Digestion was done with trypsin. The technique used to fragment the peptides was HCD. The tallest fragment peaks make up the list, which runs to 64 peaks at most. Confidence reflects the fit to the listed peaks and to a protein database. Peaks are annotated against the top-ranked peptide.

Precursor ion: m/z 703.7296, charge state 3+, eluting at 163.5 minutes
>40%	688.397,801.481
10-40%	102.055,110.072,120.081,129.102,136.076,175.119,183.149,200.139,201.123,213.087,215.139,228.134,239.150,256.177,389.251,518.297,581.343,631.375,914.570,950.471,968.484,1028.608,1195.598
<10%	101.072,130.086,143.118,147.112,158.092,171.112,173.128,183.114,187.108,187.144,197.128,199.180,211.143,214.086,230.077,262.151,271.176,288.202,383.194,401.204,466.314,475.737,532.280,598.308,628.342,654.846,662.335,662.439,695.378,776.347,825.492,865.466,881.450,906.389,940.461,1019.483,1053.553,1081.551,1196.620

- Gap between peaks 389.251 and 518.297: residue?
  The match is glutamate (E): gap 129.046, residue mass 129.043.

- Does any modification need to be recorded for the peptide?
  Yes, this peptide has deamidation on N5.

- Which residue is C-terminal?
  Arginine [R].

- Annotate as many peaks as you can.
  175.119 = y1 +R, 288.202 = y2 +I, 389.251 = y3 +T, 518.297 = y4 +E, 631.375 = y5 +L, 688.397 = y6 +G, 801.481 = y7 +L, 914.570 = y8 +L, 1028.608 = y9 +N, 256.177 = b2 +VR, 466.314 = b4 +PL, 581.343 = b5 +N[+0.9840], 695.378 = b6 +N, 881.450 = b8 +EG, 968.484 = b9 +S, 1081.551 = b10 +L, 1195.598 = b11 +N, 598.308 = b11++, 654.846 = b12++ +L, 158.092 = y1-NH3, 271.176 = y2-NH3, 239.150 = b2-NH3, 120.081 = b2-NH3++, 950.471 = b9-H2O, 475.737 = b9-H2O++, 532.280 = b10-H2O++, 143.118 = int(LG-CO), 171.112 = int(LG), 173.128 = int(SL-CO), 183.114 = int(SL-H2O), 183.149 = int(PL-CO), 187.144 = int(TI-CO), 197.128 = int(TI-H2O), 200.139 = int(LN-CO), 201.123 = int(SL), 211.143 = int(PL), 215.139 = int(TI), 228.134 = int(LN), 230.077 = int(N[+0.9840]N), 401.204 = int(GLET), 102.055 = immonium E

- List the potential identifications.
  VRPLN[+0.9840]NEGSLNLLGLETIR
Match confidence: fairly confident
Not ruled out: VRPLNN[+0.9840]EGSLNLLGLETIR [doubtful]

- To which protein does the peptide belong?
  Serine/threonine-protein kinase MRCK alpha (CDC42BPA, Q5VT25), residues 1489 to 1507.

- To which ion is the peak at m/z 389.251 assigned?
  m/z 389.251: y3, the last 3 residues (TIR), charge 1+.

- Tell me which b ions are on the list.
  b2, b4, b5, b6, b8, b9, b10, b11 and b12.